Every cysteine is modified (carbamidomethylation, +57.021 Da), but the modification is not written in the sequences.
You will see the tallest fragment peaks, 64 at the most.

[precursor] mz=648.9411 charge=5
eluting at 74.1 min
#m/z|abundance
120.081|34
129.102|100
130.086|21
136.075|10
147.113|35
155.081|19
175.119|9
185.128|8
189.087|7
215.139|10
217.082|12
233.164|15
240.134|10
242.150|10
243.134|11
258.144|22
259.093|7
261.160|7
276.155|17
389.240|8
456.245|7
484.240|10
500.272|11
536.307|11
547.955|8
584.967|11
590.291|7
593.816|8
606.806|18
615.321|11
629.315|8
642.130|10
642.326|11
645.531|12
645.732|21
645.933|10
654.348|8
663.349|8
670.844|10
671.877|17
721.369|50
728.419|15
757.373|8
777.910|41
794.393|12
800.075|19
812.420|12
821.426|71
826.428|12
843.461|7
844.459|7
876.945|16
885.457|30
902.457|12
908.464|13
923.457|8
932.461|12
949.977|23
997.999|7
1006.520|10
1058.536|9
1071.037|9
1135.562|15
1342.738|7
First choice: (carb)-KSEIQTLKEEIEQSLTKRDEFEFLEK (99%)
Chemical formula: C142H230N36O50
Monoisotopic mass: 3239.6562 Da
Intensity explained: 77%
Bonds covered: 15 of 25
From protein: E3 ubiquitin/ISG15 ligase TRIM25 (TRIM25, Q14258)
Species: Homo sapiens
Neutral mass: 3239.669 Da
Fragment matches: y1-H2O at 129.102 | y13^2 at 821.426 | y11^2 at 721.369 | y12^2 at 777.910 | y1 at 147.113 | Imm-F at 120.081 | y14^2 at 885.457 | y15^2 at 949.977 | y2-H2O at 258.144 | y1-NH3 at 130.086 | precursor-NH3^5 M+1 at 645.732 | y19^3 at 800.075 | y2 at 276.155 | y14-NH3^2 at 876.945 | internal FL-CO at 233.164 | y18^2 at 1135.562 | b22^3 at 902.457 | internal SE at 217.082 | y6 at 812.420 | precursor-NH3^5 at 645.531 | b7-NH3 at 826.428 | internal LKEE at 500.272 | internal EI at 243.134 | b10^2 at 615.321 | y4 at 536.307 | precursor-NH3^5 M+2 at 645.933 | internal IQ at 242.150 | y10^2 at 670.844 | y16^2 at 1006.520 | b4-NH3 at 484.240 | internal TL at 215.139 | y17^2 at 1071.037 | y3 at 389.240 | y7-H2O at 923.457 | y13^3 at 547.955 | y18^3 at 757.373 | b11-NH3^2 at 663.349 | internal SE-CO at 189.087 | internal FL at 261.160 | b7 M+1 at 844.459 | b7 at 843.461 | internal EE at 259.093 | y16-NH3^2 at 997.999

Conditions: Sample source (organism): Homo sapiens. Experimental condition: clinical group: histologically normal; time: adult; material: natural killer cells; extract: basic reversed-phase peptide fractionation; method: basic reversed-phase fractionation, LTQ Orbitrap Elite; fraction: 15. Digestion enzyme: trypsin. Fragmentation = HCD.